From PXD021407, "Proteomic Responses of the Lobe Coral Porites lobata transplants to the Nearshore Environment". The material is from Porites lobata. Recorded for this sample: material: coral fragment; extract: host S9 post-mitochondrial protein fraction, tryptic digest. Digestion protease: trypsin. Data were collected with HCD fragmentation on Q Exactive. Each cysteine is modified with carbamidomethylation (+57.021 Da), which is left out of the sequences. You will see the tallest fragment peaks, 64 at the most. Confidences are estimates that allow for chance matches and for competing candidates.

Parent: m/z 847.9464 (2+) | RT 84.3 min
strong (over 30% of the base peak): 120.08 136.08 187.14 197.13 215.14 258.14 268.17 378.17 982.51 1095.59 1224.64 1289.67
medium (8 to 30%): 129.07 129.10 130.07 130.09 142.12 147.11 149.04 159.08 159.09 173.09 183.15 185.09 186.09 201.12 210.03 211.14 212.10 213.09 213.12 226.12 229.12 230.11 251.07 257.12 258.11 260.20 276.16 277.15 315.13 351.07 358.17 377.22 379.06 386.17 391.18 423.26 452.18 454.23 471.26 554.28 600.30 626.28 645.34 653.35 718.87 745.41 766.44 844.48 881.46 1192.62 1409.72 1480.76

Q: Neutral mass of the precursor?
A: Applying (m/z − 1.00728) × 2 yields 1693.878 Da.

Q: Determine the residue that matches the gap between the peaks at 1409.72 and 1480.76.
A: The gap amounts to 71.04; the matching residue is alanine (A) at residue mass 71.04.

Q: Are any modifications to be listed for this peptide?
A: Nope.

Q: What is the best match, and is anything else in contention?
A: ITAGQEITDITEYLK (confident, 99%)

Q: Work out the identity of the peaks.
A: 147.11 y1, 260.20 y2, 423.26 y3, 653.35 y5, 766.44 y6, 881.46 y7, 982.51 y8, 1095.59 y9, 1224.64 y10, 1409.72 y12, 1480.76 y13, 215.14 b2, 471.26 b5, 600.30 b6, 129.10 y1-H2O, 130.09 y1-NH3, 197.13 b2-H2O, 268.17 b3-H2O, 454.23 b5-NH3, 187.14 a2, 129.07 AG internal, 173.09 TA internal, 186.09 GQ internal, 201.12 DI-CO internal, 212.10 TAG-H2O internal, 229.12 DI internal, 230.11 TAG internal, 257.12 AGQ internal, 258.11 QE internal, 277.15 YL internal, 315.13 GQE internal, 358.17 TAGQ internal, 386.17 AGQE internal, 136.08 imm(Y)

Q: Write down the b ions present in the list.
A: b2, b5 and b6.

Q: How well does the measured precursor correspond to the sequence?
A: The calculated m/z equals 847.9460; accordingly, the error equals +0.5 ppm.